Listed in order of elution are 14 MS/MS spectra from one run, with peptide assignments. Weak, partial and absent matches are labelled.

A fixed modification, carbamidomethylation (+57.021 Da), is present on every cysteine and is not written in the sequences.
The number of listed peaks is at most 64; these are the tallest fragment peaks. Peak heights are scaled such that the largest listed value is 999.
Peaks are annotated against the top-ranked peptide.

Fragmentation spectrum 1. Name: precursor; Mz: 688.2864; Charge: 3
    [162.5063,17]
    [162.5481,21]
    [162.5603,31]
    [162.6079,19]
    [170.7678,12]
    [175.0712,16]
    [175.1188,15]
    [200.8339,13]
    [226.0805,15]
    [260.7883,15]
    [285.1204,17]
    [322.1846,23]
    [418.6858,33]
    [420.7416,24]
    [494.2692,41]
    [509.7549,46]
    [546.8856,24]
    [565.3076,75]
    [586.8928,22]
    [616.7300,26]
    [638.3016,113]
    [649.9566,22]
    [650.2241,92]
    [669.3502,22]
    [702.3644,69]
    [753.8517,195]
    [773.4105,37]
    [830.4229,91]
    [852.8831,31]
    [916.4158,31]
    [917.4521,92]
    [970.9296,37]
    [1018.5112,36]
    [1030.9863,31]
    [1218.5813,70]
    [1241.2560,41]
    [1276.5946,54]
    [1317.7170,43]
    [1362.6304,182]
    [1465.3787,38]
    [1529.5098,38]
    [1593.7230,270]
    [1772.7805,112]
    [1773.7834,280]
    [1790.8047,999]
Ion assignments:
  175.1188 y(1)+
  322.1846 y(2)+
  494.2692 y(4)+
  565.3076 y(5)+
  702.3644 y(6)+
  773.4105 y(7)+
  830.4229 y(8)+
  917.4521 y(9)+
  1018.5112 y(10)+
  509.7549 y(10)++
  1218.5813 y(12)+
  638.3016 y(13)++
  1362.6304 y(14)+
  753.8517 y(16)++
  1593.7230 y(17)+
  175.0712 b(2)+
  852.8831 y(18)-NH3++
  1790.8047 y(19)-H3PO4+
Sequence: SSS(ph)QSGSSGAETSGAHATAFR (confidence 0.65); SSSQS(ph)GSSGAETSGAHATAFR (confidence 0.20); SS(ph)SQSGSSGAETSGAHATAFR (confidence 0.05); S(ph)SSQSGSSGAETSGAHATAFR (confidence 0.05)

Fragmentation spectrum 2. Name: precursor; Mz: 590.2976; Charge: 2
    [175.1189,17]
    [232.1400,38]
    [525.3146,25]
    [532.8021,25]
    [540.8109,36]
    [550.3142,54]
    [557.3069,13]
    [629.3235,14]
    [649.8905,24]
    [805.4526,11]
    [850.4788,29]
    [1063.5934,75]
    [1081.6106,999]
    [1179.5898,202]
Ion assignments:
  175.1189 y(1)+
  232.1400 y(2)+
  557.3069 y(5)+
  525.3146 b(5)-H3PO4+
  850.4788 b(8)-H3PO4+
  1179.5898 precursor+
Sequence: RTVS(ph)VPVEGR (confidence 0.65); RT(ph)VSVPVEGR (confidence 0.25)

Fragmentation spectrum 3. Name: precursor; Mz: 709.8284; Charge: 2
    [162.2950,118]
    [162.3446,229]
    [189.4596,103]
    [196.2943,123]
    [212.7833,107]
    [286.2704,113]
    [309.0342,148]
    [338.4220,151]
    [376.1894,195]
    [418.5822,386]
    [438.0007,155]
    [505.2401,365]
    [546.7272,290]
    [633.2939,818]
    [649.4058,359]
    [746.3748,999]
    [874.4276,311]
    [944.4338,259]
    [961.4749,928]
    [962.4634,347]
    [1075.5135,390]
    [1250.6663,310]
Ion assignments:
  376.1894 y(3)+
  505.2401 y(4)+
  633.2939 y(5)+
  746.3748 y(6)+
  874.4276 y(7)+
  961.4749 y(8)+
  1075.5135 y(9)+
  944.4338 y(8)-NH3+
Sequence: DDLNSQLQESNR (confidence 0.99)
Order taken from the database: D1-L3, S10-R12

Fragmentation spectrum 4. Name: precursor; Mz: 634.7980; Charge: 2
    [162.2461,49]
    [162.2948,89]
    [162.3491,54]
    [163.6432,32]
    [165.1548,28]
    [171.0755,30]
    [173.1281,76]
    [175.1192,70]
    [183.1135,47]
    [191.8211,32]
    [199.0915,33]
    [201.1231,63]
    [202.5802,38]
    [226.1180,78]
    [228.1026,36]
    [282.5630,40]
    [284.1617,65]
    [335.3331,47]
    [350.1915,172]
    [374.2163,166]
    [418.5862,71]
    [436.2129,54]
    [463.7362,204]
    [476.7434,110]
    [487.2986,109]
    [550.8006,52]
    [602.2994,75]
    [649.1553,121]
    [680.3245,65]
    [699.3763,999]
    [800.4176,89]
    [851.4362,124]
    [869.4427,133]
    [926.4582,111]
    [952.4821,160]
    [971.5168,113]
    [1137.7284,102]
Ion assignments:
  175.1192 y(1)+
  374.2163 y(3)+
  487.2986 y(4)+
  699.3763 y(6)+
  350.1915 y(6)++
  800.4176 y(7)+
  201.1231 b(2)+
  869.4427 y(8)-H3PO4+
  183.1135 b(2)-H2O+
  284.1617 b(3)-H2O+
  173.1281 a(2)+
Sequence: VTTS(ph)TPDIAQR (confidence 0.70); VTT(ph)STPDIAQR (confidence 0.10); VTTST(ph)PDIAQR (confidence 0.10)

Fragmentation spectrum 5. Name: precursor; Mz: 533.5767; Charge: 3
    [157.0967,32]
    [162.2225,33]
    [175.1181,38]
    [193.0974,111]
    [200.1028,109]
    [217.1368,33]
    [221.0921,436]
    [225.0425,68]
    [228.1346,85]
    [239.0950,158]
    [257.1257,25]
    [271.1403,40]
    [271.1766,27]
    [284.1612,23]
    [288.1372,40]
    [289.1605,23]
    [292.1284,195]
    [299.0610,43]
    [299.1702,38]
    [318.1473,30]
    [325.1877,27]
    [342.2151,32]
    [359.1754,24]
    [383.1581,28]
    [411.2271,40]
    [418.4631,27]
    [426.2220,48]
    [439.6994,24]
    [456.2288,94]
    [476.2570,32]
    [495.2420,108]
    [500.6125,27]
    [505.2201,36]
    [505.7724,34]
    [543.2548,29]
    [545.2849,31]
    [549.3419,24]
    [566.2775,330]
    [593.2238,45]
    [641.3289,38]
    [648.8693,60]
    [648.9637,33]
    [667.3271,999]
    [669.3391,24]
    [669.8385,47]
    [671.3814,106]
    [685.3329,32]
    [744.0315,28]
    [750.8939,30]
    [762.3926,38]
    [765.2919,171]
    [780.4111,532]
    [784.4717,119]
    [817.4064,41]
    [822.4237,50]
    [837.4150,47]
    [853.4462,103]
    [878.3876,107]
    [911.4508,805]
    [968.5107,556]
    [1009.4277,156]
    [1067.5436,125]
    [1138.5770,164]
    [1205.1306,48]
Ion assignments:
  175.1181 y(1)+
  289.1605 y(2)+
  426.2220 y(3)+
  593.2238 y(4)+
  765.2919 y(6)+
  383.1581 y(6)++
  878.3876 y(7)+
  439.6994 y(7)++
  1009.4277 y(8)+
  505.2201 y(8)++
  221.0921 b(2)+
  292.1284 b(3)+
  495.2420 y(4)-H3PO4+
  566.2775 y(5)-H3PO4+
  667.3271 y(6)-H3PO4+
  780.4111 y(7)-H3PO4+
  911.4508 y(8)-H3PO4+
  456.2288 y(8)-H3PO4++
  505.7724 y(9)-H3PO4++
  1067.5436 y(10)-H3PO4+
  1138.5770 y(11)-H3PO4+
  669.3391 y(14)-H3PO4++
  193.0974 a(2)+
  157.0967 int GV
  200.1028 int GAA
  228.1346 int AGV
  271.1403 int GAAA
  288.1372 int GVM
  299.1702 int AAGV
  359.1754 int AGVM
Sequence: YGAAAGVMITAS(ph)HNR (confidence 0.99)
Order taken from the database: Y1-G2, A4-V7, T10-A11

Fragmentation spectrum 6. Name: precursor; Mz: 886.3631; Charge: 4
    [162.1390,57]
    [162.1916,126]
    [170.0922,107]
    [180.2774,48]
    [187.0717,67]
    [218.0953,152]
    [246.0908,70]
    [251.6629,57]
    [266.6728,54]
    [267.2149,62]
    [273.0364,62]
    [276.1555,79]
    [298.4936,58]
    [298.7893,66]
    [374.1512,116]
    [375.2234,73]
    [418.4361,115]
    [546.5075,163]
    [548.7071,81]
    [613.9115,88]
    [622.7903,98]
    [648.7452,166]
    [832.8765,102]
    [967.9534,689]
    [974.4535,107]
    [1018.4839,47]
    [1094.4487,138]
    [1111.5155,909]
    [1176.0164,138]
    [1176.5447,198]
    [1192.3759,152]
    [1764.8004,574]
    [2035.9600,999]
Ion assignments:
  276.1555 y(2)+
  375.2234 y(3)+
  1764.8004 y(14)+
  967.9534 y(16)++
  2035.9600 y(17)+
  1018.4839 y(17)++
  1111.5155 y(19)++
  246.0908 b(2)+
  374.1512 b(3)+
  1192.3759 b(11)+
  218.0953 a(2)+
  187.0717 int EG
Sequence: NMQGGDDDDDEEGETGLTEEEKEEEEKEVEK (confidence 0.90)
Order taken from the database: N1-M2, G4-E11, G13-E14, G16-L17, T18-E28, E30-K31

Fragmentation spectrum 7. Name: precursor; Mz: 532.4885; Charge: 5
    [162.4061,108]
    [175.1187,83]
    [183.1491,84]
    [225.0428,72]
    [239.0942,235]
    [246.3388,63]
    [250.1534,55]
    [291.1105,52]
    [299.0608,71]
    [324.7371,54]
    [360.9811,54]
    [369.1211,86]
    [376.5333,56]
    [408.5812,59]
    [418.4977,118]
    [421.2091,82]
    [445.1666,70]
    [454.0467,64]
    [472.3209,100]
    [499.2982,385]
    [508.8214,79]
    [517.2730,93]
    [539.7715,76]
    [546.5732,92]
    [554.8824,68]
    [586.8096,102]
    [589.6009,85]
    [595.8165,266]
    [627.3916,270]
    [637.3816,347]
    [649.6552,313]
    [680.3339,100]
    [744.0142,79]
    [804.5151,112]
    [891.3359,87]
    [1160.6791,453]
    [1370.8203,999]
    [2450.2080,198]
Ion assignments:
  175.1187 y(1)+
  499.2982 y(4)+
  250.1534 y(4)++
  627.3916 y(5)+
  508.8214 y(8)++
  1160.6791 y(10)+
  637.3816 y(11)++
  1370.8203 y(12)+
  595.8165 b(10)-H3PO4++
  421.2091 int LGSY
Sequence: ERQES(ph)LKHSLPLGSYLLKPVQR (confidence 0.50); ERQESLKHS(ph)LPLGSYLLKPVQR (confidence 0.40)

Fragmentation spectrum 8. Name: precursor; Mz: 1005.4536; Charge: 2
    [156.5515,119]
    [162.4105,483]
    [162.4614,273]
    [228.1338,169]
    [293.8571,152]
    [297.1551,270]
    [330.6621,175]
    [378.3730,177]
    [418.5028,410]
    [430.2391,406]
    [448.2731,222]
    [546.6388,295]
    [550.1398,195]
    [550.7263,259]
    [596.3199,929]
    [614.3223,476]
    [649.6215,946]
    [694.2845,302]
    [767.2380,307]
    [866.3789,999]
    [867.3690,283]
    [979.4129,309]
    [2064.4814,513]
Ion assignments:
  430.2391 y(4)+
  694.2845 y(6)+
  979.4129 y(9)+
  228.1338 b(2)+
  596.3199 y(6)-H3PO4+
  297.1551 b(3)-H2O+
Sequence: INSVSSQLSDGPMPS(ph)PSAR (confidence 0.55)

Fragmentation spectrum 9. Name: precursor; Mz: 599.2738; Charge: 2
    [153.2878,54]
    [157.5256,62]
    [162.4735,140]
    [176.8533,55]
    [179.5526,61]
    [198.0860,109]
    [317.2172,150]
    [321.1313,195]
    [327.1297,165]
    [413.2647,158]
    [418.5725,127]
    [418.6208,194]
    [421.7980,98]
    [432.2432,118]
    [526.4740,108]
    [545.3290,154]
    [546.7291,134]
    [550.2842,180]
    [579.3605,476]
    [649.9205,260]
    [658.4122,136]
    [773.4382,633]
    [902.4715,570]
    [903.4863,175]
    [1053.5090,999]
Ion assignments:
  317.2172 y(3)+
  432.2432 y(4)+
  545.3290 y(5)+
  658.4122 y(6)+
  773.4382 y(7)+
  902.4715 y(8)+
  198.0860 b(2)-H3PO4+
  327.1297 b(3)-H3PO4+
  550.2842 precursor-H3PO4++
Sequence: S(ph)QEDLLDGLK (confidence 0.99)
Order taken from the database: S1-Q2, G8-K10

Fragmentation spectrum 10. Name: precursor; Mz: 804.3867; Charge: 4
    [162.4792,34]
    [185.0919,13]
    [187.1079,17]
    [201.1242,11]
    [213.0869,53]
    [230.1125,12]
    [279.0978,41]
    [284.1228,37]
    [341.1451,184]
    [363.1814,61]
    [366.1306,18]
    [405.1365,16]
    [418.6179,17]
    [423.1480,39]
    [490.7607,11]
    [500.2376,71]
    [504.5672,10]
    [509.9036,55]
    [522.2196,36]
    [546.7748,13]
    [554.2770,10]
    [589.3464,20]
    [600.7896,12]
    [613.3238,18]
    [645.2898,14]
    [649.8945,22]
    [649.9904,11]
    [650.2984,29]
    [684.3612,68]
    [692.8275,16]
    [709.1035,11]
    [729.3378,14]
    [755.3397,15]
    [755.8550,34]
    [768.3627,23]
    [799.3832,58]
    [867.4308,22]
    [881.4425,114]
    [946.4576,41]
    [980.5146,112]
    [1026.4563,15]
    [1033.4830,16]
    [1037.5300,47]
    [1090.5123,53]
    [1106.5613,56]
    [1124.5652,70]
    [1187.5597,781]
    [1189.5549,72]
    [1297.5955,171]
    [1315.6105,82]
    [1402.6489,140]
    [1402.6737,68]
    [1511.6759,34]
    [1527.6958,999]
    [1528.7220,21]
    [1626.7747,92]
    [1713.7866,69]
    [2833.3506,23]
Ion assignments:
  363.1814 y(3)+
  500.2376 y(4)+
  613.3238 y(5)+
  684.3612 y(6)+
  799.3832 y(7)+
  946.4576 y(8)+
  1033.4830 y(9)+
  1090.5123 y(10)+
  1187.5597 y(11)+
  1315.6105 y(12)+
  1527.6958 y(14)+
  509.9036 y(14)+++
  1626.7747 y(15)+
  1713.7866 y(16)+
  589.3464 b(5)+
  881.4425 b(7)+
  980.5146 b(8)+
  490.7607 b(8)++
  1037.5300 b(9)+
  1124.5652 b(10)+
  1402.6737 b(12)+
  1297.5955 y(12)-H2O+
  755.3397 y(14)-H2O++
  755.8550 y(14)-NH3++
  1106.5613 b(10)-H2O+
  554.2770 b(10)-NH3++
  692.8275 b(12)-H2O++
  1511.6759 b(28)-H2O++
  185.0919 int PD-CO
  187.1079 int VS
  213.0869 int PD
  279.0978 int YD
  341.1451 int PDQ
  366.1306 int SYD
  423.1480 int GSYD
  768.3627 int PHLQYE
Sequence: IPHLQYEVGSYDVSVPDQPGSFDAIHGMR (confidence 0.99)
Order taken from the database: I1-Q5, Y6-E7, Y11-D12, P16-D17, G27-R29

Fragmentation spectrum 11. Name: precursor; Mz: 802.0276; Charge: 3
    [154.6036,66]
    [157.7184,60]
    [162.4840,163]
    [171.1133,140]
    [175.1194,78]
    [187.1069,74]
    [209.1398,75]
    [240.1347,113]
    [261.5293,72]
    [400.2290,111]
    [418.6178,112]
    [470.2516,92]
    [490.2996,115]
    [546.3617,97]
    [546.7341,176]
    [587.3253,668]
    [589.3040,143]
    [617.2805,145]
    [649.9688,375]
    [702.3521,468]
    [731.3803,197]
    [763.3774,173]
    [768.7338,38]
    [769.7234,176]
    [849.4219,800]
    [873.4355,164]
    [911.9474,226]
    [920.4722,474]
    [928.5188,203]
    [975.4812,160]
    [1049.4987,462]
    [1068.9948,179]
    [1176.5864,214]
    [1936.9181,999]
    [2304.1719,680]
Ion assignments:
  175.1194 y(1)+
  587.3253 y(6)+
  702.3521 y(7)+
  849.4219 y(8)+
  920.4722 y(9)+
  1049.4987 y(10)+
  589.3040 y(11)++
  911.9474 y(17)++
  171.1133 b(2)+
  240.1347 b(3)-H3PO4+
Sequence: GLS(ph)EDTTDQSLKEAFDGAVNAR (confidence 0.80)

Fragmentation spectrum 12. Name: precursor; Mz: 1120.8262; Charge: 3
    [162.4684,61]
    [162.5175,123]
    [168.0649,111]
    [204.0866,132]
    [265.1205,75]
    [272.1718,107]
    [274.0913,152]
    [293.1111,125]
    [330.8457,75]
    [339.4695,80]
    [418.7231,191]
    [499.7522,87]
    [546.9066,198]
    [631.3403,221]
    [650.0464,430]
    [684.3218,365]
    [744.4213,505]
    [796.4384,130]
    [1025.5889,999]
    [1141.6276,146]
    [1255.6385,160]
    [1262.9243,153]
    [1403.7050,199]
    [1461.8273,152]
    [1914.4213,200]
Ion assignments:
  631.3403 y(5)+
  744.4213 y(6)+
  1025.5889 y(9)+
  1255.6385 y(11)+
Sequence: S(ph)MEDFSHLPSTSQNSTEFDDPALIQNIEK (confidence 0.20); SMEDFS(ph)HLPSTSQNSTEFDDPALIQNIEK (confidence 0.15); SMEDFSHLPS(ph)TSQNSTEFDDPALIQNIEK (confidence 0.10); SMEDFSHLPSTSQNS(ph)TEFDDPALIQNIEK (confidence 0.05)

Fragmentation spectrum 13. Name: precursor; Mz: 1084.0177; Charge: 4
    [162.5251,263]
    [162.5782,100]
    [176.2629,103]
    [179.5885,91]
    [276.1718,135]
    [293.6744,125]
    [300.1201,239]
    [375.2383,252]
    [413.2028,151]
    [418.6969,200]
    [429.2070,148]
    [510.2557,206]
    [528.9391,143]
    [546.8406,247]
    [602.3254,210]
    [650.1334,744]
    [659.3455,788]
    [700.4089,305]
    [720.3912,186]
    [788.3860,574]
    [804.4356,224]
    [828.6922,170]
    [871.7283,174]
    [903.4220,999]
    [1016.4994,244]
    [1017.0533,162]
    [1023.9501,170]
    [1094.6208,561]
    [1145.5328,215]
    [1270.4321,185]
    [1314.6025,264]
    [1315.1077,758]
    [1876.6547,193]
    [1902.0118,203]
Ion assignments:
  602.3254 y(5)+
  659.3455 y(6)+
  788.3860 y(7)+
  903.4220 y(8)+
  1016.4994 y(9)+
  1145.5328 y(10)+
  276.1718 b(2)+
  375.2383 b(3)+
  700.4089 b(6)+
  1094.6208 b(10)+
  804.4356 b(15)++
  1314.6025 y(23)-H3PO4++
  300.1201 int DPS
  413.2028 int LDPS
  510.2557 int PLDPS
  1315.1077 y(23)-H3PO4++ isotope
Sequence: FKVPLDPSPLPSDITPSLTIKEES(ph)EEEEELDEGGLEQR (confidence 0.35); FKVPLDPSPLPSDITPS(ph)LTIKEESEEEEELDEGGLEQR (confidence 0.30); FKVPLDPSPLPSDITPSLT(ph)IKEESEEEEELDEGGLEQR (confidence 0.20)

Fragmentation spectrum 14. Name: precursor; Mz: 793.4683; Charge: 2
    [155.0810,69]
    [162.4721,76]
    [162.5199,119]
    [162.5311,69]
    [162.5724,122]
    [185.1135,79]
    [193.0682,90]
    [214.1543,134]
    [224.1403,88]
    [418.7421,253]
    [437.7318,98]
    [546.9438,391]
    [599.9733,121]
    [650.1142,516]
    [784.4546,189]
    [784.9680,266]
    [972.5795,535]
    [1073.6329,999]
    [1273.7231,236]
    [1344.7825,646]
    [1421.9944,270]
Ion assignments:
  972.5795 y(9)+
  1073.6329 y(10)+
  1344.7825 y(13)+
  784.4546 b(8)+
  224.1403 b(2)-H2O+
  214.1543 a(2)+
Sequence: QIASLTGLVQSVLTR (confidence 0.90)
Order taken from the database: Q1-I2, A3-L5, G7-L8, V9-R15

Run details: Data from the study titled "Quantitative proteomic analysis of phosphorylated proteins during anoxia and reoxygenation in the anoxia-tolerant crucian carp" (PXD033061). Biological source: Carassius carassius. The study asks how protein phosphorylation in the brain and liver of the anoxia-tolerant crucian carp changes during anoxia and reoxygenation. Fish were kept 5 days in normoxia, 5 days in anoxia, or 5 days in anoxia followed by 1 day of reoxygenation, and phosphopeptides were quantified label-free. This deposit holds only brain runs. Sample details: material: brain; extract: phosphopeptides (TiO2 enrichment). The protein sample was treated with trypsin for digestion. The instrument used was Q Exactive.